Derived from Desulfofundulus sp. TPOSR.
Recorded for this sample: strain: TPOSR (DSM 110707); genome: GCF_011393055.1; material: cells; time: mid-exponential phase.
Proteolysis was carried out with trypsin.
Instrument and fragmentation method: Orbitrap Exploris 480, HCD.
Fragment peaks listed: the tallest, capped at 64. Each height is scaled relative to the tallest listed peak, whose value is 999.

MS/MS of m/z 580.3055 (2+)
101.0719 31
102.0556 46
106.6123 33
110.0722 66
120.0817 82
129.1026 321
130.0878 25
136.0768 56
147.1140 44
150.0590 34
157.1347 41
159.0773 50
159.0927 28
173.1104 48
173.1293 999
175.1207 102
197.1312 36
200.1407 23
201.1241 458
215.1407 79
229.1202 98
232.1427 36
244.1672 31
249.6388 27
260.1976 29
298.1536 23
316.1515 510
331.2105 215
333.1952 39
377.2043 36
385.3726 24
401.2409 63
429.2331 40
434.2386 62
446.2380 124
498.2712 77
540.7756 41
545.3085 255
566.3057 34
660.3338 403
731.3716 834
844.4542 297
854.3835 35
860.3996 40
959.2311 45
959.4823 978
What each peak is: {"y1": 175.1207, "y2": 232.1427, "y3": 331.2105, "y4": 446.2380, "y5": 545.3085, "y6": 660.3338, "y7": 731.3716, "y8": 844.4542, "y9": 959.4823, "b2": 201.1241, "b3": 316.1515, "b4": 429.2331, "a2": 173.1293, "a4": 401.2409, "internal ID": 229.1202}
Best hit: SIDIADVDVGR - high
Precursor mass error: +7.2 ppm | Matched intensity: 77% | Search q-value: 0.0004 | Measured neutral mass: 1158.596 Da